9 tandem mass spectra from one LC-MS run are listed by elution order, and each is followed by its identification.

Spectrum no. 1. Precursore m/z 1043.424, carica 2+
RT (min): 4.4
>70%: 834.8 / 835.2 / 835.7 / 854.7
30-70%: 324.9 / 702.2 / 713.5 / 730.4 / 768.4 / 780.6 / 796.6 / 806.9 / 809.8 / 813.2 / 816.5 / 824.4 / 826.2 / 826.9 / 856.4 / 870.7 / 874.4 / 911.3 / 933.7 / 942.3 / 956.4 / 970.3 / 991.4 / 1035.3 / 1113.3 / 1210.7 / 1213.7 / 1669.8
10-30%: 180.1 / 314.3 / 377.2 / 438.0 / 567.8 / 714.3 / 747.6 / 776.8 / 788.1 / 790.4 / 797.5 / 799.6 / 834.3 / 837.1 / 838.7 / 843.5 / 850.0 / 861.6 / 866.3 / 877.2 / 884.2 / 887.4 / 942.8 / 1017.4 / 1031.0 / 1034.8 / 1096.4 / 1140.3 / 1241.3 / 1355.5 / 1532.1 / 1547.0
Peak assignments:
y(3)	377.2
y(16)^2	834.8
y(9)	911.3
y(18)^2	942.3
y(11)-17	1096.4
y(11)	1113.3
y(12)	1241.3
y(13)	1355.5
Suggested sequence: SDNTPESNQDSGSDTSSETK
P(correct): 0.90
Not ruled out: none
Bonds covered: 7 of 19

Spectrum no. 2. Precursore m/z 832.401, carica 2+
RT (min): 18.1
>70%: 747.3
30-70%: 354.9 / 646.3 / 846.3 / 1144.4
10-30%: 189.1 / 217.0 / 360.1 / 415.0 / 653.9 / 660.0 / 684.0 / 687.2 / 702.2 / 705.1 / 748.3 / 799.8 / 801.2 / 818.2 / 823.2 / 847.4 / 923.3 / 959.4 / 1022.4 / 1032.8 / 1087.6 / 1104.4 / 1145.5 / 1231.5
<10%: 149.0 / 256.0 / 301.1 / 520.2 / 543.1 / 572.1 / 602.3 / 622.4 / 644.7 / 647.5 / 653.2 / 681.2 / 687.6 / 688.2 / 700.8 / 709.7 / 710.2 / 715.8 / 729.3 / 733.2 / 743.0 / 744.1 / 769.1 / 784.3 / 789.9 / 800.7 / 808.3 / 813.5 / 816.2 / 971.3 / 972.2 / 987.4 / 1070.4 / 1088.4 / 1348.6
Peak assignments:
a(2)	189.1
b(2)	217.0
y(3)	360.1
b(4)-18	415.0
b(5)	520.2
y(6)	646.3
b(7)-18	687.2
b(7)	705.1
y(7)-18	729.3
y(7)	747.3
y(7) M+1	748.3
b(8)-17	801.2
b(8)	818.2
precursor-18^2	823.2
y(8)	846.3
y(8) M+1	847.4
y(9)	959.4
y(10)	1087.6
y(10) M+1	1088.4
y(11)	1144.4
y(11) M+1	1145.5
y(12)	1231.5
Suggested sequence: SETDSGQIVTGTQANR
P(correct): 0.99
Not ruled out: none
Bonds covered: 9 of 15

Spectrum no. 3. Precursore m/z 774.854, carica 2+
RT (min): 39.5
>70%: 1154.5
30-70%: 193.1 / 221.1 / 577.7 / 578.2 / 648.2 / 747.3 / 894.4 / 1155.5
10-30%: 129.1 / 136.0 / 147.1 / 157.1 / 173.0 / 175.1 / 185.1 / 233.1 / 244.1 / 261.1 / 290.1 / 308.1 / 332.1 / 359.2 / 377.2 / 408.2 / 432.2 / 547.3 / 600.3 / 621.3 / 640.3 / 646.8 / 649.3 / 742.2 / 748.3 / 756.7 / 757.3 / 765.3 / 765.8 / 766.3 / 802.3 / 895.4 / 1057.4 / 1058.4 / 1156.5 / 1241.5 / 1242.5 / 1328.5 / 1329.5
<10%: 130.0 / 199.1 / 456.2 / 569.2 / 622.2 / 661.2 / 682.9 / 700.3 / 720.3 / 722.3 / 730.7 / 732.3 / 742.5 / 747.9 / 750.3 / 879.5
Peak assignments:
imm. Y	136.0
y(1)-18	157.1
y(1)	175.1
a(2)	193.1
b(2)	221.1
b(3)-18	290.1
b(3)	308.1
b(4)-18	377.2
y(3)	432.2
y(4)	547.3
y(9)^2	577.7
y(10)^2	621.3
y(5)	648.2
y(5) M+1	649.3
y(6)	747.3
precursor-18^2	765.8
b(7)	802.3
y(7)	894.4
y(7) M+1	895.4
y(8)	1057.4
y(8) M+1	1058.4
y(9)	1154.5
y(9) M+1	1155.5
y(10)	1241.5
y(10) M+1	1242.5
y(11)	1328.5
y(11) M+1	1329.5
Suggested sequence: GYSSPYFVTDQER
P(correct): 0.99
Not ruled out: none
Bonds covered: 10 of 12

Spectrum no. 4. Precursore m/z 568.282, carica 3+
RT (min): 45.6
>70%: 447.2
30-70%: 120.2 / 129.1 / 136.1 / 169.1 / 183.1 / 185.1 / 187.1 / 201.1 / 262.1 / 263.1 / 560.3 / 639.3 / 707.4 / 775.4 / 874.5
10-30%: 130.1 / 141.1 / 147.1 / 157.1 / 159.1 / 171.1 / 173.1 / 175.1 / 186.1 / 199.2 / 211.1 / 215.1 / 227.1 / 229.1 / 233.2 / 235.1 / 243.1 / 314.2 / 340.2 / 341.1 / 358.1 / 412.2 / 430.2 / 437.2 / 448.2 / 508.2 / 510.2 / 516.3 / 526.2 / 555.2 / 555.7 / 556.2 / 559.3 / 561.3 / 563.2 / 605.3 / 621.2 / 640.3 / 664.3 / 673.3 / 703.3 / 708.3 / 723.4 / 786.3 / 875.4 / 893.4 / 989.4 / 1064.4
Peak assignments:
imm. F	120.2
a(2)	201.1
b(2)-18	211.1
b(2)	229.1
y(2)	262.1
b(3)-18	340.2
b(3)	358.1
y(4)-17	430.2
b(4)-18	437.2
y(4)	447.2
y(4) M+1	448.2
b(5)-18	508.2
b(5)	526.2
y(5)	560.3
y(5) M+1	561.3
b(11)-18^2	563.2
b(6)	639.3
b(6) M+1	640.3
y(13)^2	673.3
y(6)	707.4
y(6) M+1	708.3
y(8)	893.4
y(9)-18	989.4
y(10)	1064.4
Suggested sequence: EVEPALGNGEFLGQKD
P(correct): 0.99
Not ruled out: none
Bonds covered: 9 of 15

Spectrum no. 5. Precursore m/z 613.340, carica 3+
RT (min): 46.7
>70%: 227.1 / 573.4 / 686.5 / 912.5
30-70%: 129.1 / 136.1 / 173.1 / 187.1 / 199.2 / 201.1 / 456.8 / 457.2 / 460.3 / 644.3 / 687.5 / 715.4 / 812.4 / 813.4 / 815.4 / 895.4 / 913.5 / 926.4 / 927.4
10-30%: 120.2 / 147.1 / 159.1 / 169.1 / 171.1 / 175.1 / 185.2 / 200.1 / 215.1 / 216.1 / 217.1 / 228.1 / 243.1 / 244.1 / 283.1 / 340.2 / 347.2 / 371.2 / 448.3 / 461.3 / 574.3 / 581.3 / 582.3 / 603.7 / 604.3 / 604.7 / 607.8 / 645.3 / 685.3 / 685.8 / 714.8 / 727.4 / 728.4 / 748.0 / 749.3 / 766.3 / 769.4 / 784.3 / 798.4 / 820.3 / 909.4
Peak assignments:
y(1)	175.1
b(2)	216.1
y(3)	347.2
b(7)^2	371.2
y(8)^2	456.8
y(4)	460.3
y(4) M+1	461.3
y(5)	573.4
y(5) M+1	574.3
b(6)	644.3
b(6) M+1	645.3
y(6)	686.5
y(6) M+1	687.5
b(8)	812.4
b(8) M+1	813.4
y(7)	815.4
y(8)	912.5
y(8) M+1	913.5
b(9)	926.4
b(9) M+1	927.4
Suggested sequence: SKLEADPANPELILTAR
P(correct): 0.99
Not ruled out: none
Bonds covered: 11 of 16

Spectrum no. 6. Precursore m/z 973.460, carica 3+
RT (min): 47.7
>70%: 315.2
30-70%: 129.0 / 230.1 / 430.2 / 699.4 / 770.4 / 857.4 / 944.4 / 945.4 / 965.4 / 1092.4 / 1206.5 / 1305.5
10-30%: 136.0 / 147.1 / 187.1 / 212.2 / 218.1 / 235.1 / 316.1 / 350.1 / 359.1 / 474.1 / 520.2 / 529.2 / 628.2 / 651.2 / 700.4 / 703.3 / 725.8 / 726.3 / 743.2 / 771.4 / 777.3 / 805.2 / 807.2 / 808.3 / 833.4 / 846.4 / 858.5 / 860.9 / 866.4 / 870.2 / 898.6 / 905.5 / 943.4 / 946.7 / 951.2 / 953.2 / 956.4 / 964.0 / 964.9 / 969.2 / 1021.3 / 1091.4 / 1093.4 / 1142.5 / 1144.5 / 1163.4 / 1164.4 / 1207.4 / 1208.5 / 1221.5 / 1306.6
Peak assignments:
y(1)-18	129.0
imm. Y	136.0
y(1)	147.1
b(2)-18	212.2
y(2)	218.1
b(2)	230.1
y(3)	315.2
y(7)^2	350.1
y(4)	430.2
b(4)	474.1
y(5)	529.2
y(7)	699.4
y(7) M+1	700.4
b(6)	703.3
b(14)^2 or y(14)-18^2	725.8
y(8)	770.4
y(8) M+1	771.4
b(15)^2	807.2
y(9)	857.4
y(9) M+1	858.5
y(10)	944.4
y(10) M+1	945.4
b(9)	1021.3
y(11)	1091.4
b(10)	1092.4
b(10) M+1	1093.4
b(11)	1163.4
y(12)	1206.5
y(12) M+1	1207.4
y(13)	1305.5
y(13) M+1	1306.6
Suggested sequence: TKPFNDGFNAATGEYVDM[Oxidation]SSAGIVDPAK
P(correct): 0.99
Not ruled out: none
Bonds covered: 18 of 27

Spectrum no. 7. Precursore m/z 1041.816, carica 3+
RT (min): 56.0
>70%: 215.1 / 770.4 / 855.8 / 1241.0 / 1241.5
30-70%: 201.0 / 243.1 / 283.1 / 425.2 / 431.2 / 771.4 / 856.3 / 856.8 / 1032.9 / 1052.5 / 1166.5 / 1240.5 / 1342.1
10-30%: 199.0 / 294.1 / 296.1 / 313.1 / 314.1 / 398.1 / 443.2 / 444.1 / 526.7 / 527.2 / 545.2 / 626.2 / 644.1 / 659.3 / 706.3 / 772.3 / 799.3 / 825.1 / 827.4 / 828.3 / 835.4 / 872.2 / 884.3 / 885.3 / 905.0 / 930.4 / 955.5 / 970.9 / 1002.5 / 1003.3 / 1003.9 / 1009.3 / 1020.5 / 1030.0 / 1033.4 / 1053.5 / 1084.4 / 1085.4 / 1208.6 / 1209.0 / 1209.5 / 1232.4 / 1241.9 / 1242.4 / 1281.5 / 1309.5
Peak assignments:
a(2)	215.1
b(2)	243.1
y(2)	294.1
b(3)-18	296.1
b(3)	314.1
b(4)-18	425.2
y(3)	431.2
b(4)	443.2
y(9)^2	526.7
b(6)-18	626.2
b(6)	644.1
y(6)	770.4
y(6) M+1	771.4
y(21)^3	827.4
y(15)^2	855.8
y(7)	884.3
y(8)	955.5
y(17)^2	1003.3
y(9)	1052.5
y(9) M+1	1053.5
y(18)^2	1084.4
b(19)^2	1085.4
y(10)	1166.5
y(21)^2	1241.0
y(11)	1281.5
Suggested sequence: EIAESNPSQYFM[Oxidation]PGQFDNPANPEIHFK
P(correct): 0.99
Not ruled out: none
Bonds covered: 15 of 26

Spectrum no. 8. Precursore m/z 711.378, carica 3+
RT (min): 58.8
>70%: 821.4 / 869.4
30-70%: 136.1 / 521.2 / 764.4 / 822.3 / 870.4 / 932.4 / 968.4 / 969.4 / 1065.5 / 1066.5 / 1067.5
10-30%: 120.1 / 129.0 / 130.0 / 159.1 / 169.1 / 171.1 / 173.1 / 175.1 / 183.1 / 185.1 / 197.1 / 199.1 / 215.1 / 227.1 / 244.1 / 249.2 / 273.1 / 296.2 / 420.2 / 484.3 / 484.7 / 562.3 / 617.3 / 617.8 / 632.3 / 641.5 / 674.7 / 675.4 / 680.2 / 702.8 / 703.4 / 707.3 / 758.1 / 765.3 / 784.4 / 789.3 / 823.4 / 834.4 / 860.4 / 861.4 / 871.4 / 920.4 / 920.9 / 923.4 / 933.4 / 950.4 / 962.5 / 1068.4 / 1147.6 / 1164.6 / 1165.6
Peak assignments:
imm. F	120.1
imm. W	159.1
y(1)	175.1
y(2)-18	244.1
y(4)	420.2
y(9)^2	484.7
y(5)	521.2
y(12)^2	632.3
y(6)	707.3
y(7)	764.4
y(7) M+1	765.3
y(8)	821.4
y(8) M+1	822.3
b(8)	869.4
b(8) M+1	870.4
y(9)-18	950.4
y(9)	968.4
y(9) M+1	969.4
b(10)	1065.5
b(10) M+1	1066.5
y(10)	1067.5
y(10) M+1	1068.4
b(11)	1164.6
b(11) M+1	1165.6
Suggested sequence: KLIDQDGVPVVFGGWTSASR
P(correct): 0.99
Not ruled out: none
Bonds covered: 9 of 19

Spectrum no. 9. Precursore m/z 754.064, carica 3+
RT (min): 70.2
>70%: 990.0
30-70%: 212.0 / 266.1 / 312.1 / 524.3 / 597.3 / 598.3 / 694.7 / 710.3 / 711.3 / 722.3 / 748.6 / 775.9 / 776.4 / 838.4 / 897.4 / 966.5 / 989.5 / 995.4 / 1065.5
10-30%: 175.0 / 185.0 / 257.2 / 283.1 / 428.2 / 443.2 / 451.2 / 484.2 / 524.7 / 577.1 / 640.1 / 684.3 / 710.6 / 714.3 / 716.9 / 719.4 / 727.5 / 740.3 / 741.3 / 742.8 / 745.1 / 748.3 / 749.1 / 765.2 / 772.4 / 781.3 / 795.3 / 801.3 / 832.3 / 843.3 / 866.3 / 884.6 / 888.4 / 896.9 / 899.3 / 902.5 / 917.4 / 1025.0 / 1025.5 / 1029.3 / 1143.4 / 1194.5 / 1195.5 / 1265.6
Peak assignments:
y(1)	175.0
b(2)	212.0
b(3)-17	266.1
b(3)	283.1
y(2)	312.1
b(5)-17	451.2
y(4)	484.2
y(5)	597.3
b(7) or y(6)	710.3
y(13)^2	740.3
precursor-18^3	748.3
y(14)^2 or b(15)^2	775.9
b(8)	781.3
b(16)^2 or y(15)^2	832.3
y(7)	838.4
y(16)^2	897.4
b(18)^2	917.4
y(8)	966.5
y(18)^2	990.0
b(10)	995.4
y(19)^2	1025.0
y(9)	1065.5
y(10)	1194.5
y(11)	1265.6
Suggested sequence: NPAGQEIALTAEVQQLLGDHR
P(correct): 0.99
Not ruled out: none
Bonds covered: 14 of 20

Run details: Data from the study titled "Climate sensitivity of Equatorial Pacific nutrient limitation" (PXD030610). Experimental condition: organism: marine plankton community; material: filtered near-surface seawater particles. The enzyme used for digestion was trypsin. MS instrument: Orbitrap Fusion. Fragments were measured at unit resolution, so match them within 0.5 m/z.